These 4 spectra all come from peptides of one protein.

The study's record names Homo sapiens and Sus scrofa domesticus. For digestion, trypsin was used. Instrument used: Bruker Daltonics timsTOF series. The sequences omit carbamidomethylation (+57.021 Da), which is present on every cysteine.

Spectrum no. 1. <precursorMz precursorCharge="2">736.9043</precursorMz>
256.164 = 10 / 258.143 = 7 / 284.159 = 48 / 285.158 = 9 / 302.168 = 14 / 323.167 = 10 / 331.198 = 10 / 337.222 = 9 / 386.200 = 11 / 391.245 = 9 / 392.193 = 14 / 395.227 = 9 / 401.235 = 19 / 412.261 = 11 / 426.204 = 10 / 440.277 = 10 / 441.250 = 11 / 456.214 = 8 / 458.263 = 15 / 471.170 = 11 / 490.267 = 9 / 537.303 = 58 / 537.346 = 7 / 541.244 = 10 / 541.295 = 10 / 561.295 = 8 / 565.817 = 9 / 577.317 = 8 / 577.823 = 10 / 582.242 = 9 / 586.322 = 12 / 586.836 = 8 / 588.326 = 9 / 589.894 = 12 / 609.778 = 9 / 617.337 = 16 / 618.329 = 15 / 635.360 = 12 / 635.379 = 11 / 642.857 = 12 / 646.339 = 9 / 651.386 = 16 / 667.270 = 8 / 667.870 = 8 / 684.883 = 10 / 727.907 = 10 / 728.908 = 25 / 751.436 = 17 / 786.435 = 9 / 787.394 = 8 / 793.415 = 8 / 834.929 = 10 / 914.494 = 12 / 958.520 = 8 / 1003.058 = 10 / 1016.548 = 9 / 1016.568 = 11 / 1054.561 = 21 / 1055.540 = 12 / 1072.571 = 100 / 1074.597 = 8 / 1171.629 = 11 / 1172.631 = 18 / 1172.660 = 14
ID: STLVGTYTINYLK (confidence 99%)
What each peak is: 258.14 (int VGT), 284.16 (b3-H2O), 302.17 (b3), 401.24 (b4), 458.26 (b5), 537.30 (y4), 541.30 (b6-H2O), 577.32 (y10-H2O++), 577.82 (y10-H2O++ 13C), 586.32 (y10++), 642.86 (y11++), 684.88 (y12-NH3++), 727.91 (parent-H2O++), 751.44 (y6), 914.49 (y7), 1054.56 (y9-H2O), 1055.54 (y9-NH3), 1072.57 (y9), 1171.63 (y10)

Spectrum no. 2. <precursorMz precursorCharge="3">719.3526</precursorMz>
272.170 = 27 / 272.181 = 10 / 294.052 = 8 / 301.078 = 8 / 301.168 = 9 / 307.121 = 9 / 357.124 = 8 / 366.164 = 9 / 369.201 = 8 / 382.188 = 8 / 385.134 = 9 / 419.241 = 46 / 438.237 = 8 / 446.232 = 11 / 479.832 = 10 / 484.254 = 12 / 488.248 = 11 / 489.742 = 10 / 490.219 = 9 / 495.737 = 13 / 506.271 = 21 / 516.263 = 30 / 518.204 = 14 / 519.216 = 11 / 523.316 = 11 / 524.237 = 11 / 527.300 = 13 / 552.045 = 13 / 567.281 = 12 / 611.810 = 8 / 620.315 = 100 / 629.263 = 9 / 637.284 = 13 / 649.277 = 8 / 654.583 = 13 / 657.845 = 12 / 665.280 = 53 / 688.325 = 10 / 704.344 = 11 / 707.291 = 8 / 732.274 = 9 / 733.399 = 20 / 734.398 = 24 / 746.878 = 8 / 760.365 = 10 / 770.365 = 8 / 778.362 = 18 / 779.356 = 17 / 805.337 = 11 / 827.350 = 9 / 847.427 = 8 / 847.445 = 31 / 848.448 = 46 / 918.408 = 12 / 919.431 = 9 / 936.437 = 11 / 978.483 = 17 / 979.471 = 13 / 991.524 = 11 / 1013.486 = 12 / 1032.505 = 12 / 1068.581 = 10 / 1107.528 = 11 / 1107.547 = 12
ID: LSSDDFLGTLEMNLNSFPR (confidence 99%)
What each peak is: 272.17 (y2), 419.24 (y3), 489.74 (y8++), 506.27 (y4), 518.20 (b5), 620.32 (y5), 637.28 (a6), 665.28 (b6), 733.40 (y6), 778.36 (b7), 847.45 (y7), 918.41 (b9-H2O), 936.44 (b9), 978.48 (y8), 1107.53 (y9)

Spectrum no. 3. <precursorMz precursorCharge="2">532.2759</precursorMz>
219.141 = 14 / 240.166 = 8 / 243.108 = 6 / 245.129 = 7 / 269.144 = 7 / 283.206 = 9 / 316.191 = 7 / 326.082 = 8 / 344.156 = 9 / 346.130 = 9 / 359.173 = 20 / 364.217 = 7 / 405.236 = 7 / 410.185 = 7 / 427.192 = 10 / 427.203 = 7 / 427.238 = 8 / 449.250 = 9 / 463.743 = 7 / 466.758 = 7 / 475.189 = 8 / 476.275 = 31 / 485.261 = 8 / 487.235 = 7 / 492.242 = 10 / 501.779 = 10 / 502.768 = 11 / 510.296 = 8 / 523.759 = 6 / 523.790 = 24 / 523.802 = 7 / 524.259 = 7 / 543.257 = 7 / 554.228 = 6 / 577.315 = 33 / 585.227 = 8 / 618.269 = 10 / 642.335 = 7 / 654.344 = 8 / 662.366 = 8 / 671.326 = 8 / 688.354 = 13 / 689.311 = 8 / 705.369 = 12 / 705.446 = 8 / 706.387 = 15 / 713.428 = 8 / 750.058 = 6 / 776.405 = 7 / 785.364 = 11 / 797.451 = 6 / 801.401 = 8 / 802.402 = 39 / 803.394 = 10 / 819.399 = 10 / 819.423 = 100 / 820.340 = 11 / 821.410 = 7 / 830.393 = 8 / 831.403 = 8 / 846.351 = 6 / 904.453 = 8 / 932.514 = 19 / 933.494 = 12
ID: MLNQTTLDK (confidence 99%)
What each peak is: 243.11 (int NQ), 245.13 (b2), 344.16 (int NQT), 359.17 (b3), 466.76 (y8++), 476.28 (y4), 487.24 (b4), 523.76 (parent-NH3++), 524.26 (parent-NH3++ 13C), 577.32 (y5), 671.33 (b6-H2O), 688.35 (y6-NH3), 705.37 (y6), 801.40 (y7-H2O), 802.40 (b7), 819.42 (y7), 932.51 (y8)

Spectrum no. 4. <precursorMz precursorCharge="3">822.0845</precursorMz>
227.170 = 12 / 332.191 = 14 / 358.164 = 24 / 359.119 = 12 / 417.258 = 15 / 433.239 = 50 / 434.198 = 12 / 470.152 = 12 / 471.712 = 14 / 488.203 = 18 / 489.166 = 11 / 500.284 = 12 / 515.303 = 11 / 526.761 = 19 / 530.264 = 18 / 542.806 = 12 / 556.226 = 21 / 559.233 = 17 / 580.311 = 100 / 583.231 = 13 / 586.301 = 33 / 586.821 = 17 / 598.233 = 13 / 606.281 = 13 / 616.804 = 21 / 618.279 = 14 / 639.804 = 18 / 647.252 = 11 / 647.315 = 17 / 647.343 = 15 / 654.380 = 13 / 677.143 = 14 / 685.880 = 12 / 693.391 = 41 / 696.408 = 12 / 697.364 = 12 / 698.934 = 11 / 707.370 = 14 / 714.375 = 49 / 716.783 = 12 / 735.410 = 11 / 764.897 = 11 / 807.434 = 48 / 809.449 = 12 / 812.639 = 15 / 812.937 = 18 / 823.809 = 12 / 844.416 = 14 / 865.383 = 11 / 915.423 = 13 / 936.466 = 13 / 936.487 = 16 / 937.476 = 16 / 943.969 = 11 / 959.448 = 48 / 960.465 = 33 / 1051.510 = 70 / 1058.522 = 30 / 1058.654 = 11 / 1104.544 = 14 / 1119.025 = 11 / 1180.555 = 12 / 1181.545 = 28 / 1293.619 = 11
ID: VTIWNTEDVILEDENIFTGQK (confidence 99%)
What each peak is: 332.19 (y3), 359.12 (int DEN), 433.24 (y4), 500.28 (b4), 580.31 (y5), 647.32 (y11++), 693.39 (y6), 697.36 (b6-H2O), 807.43 (y7), 844.42 (b7), 936.49 (y8), 959.45 (b8), 1051.51 (y9), 1058.52 (b9), 1180.56 (y10), 1293.62 (y11)

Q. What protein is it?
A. Fer-1-like protein 6 (FER1L6, Q2WGJ9, Homo sapiens).